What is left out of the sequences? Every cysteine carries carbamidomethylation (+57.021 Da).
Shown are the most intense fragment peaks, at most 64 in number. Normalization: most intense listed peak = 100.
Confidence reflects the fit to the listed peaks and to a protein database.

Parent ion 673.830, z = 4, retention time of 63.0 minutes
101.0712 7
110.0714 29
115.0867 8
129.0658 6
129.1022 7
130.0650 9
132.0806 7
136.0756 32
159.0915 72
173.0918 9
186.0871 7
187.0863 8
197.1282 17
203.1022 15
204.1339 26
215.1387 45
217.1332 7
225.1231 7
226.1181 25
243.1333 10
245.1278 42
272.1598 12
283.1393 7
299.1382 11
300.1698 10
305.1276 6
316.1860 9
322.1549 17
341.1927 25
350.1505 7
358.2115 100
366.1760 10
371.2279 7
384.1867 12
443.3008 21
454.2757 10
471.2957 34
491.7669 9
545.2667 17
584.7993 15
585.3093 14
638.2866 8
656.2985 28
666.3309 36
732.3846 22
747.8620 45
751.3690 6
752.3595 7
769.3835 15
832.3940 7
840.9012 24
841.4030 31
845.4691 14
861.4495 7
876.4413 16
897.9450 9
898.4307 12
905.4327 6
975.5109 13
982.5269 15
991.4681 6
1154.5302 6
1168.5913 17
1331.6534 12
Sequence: ELPQGTSGQLWYYGEHLFMLHGK as its M+1 isotope, 90%
Elemental formula: C125H179N31O34S
Monoisotopic mass: 2690.2951 Da
Explained intensity: 56%
Backbone bonds with an ion: 12 of 22
From protein: Nucleolar protein 11 (NOL11, Q9H8H0)
Protein positions: 302-324
Order not fixed by the main ion series: E1-L2, P3-Q9, G14-E15, F18-M19, G22-K23
Peak annotations:
ion	m/z
y2	204.13
y3	341.19
y4	454.28
y6	732.38
y7	845.47
y8	982.53
y8 2+	491.77
y10	1168.59
y10 2+	584.80
y11	1331.65
y11 2+	666.33
y12 2+	747.86
y13 2+	840.90
b2	243.13
b9	898.43
y1-H2O	129.10
y13-NH3 2+	832.39
b2-H2O	225.12
b8-H2O	752.36
a2	215.14
internal QG	186.09
internal PQ	226.12
internal PQG	283.14
internal LW	300.17
internal WY-CO	322.15
internal WY	350.15
internal PQGT	384.19
imm(Q)	101.07
imm(H)	110.07
imm(Y)	136.08
imm(W)	159.09
y13 2+ M+1	841.40

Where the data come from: This one is from Homo sapiens. The sample: strain: HEK293; material: cells; extract: total proteome; method: SILAC labelling; fraction: 02. Enzyme: trypsin. The peptide ions were fragmented by HCD.